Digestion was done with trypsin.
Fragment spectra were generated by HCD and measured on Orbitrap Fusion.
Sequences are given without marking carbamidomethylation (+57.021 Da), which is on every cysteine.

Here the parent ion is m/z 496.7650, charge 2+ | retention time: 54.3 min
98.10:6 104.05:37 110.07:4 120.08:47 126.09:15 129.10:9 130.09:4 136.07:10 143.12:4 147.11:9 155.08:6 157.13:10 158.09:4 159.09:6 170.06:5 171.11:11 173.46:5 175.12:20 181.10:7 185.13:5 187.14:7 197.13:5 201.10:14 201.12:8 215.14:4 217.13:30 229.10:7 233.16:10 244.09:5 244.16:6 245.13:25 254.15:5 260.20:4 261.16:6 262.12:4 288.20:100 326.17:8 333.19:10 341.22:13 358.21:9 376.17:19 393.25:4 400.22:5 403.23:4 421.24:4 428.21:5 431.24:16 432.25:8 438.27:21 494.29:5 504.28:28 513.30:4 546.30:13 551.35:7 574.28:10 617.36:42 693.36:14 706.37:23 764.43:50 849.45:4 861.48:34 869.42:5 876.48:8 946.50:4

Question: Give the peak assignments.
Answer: 175.12 y_1 +R, 288.20 y_2 +L, 403.23 y_3 +D, 504.28 y_4 +T, 617.36 y_5 +L, 764.43 y_6 +F, 861.48 y_7 +P, 431.24 y_7++, 229.10 b_2 +MP, 376.17 b_3 +F, 158.09 y_1-NH3, 201.10 a_2, 187.14 int LT-CO, 197.13 int LT-H2O, 215.14 int LT, 217.13 int PF-CO, 233.16 int FL-CO, 245.13 int PF, 261.16 int FL, 358.21 int PFL, 574.28 int PFLTD, 104.05 imm(M), 120.08 imm(F)

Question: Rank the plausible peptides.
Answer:
#1 MPFLTDLR: 0.99

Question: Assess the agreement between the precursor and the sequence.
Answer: With a calculated m/z of 496.7653, the error comes to -0.6 ppm.